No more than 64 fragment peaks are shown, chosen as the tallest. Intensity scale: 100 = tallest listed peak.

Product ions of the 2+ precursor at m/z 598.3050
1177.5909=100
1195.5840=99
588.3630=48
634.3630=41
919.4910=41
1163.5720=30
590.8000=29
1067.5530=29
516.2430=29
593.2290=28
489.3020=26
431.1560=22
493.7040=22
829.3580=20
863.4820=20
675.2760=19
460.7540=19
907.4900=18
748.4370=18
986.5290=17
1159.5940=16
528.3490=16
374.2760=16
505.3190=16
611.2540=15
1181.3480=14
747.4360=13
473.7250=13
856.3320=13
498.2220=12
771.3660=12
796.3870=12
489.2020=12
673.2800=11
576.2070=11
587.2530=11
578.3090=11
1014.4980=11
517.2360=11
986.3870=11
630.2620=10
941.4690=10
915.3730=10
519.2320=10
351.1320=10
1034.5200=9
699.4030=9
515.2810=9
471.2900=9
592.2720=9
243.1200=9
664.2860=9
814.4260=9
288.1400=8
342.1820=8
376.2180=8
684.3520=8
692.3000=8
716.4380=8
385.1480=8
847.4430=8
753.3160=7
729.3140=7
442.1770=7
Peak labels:
- 374.2760: y3+ +VKK
- 505.3190: y4+ +M
- 634.3630: y5+ +E
- 747.4360: y6+ +L
- 919.4910: y8+ +GD
- 431.1560: b4-H2O+
- 673.2800: b6-H2O+
- 516.2430: b9-H2O++
Leading candidate: EFGDLEMVKK
Confidence: toss-up, 50%
Lower-ranked matches: EFGDIEMVKK (toss-up, 50%)
Leucine and isoleucine cannot be told apart here.
Precursor neutral mass: 1194.595 Da

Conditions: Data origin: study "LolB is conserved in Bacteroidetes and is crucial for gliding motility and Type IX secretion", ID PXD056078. The sample analysed here came from Flavobacterium johnsoniae. For digestion, trypsin was used. The mass spectrometer was timsTOF Pro.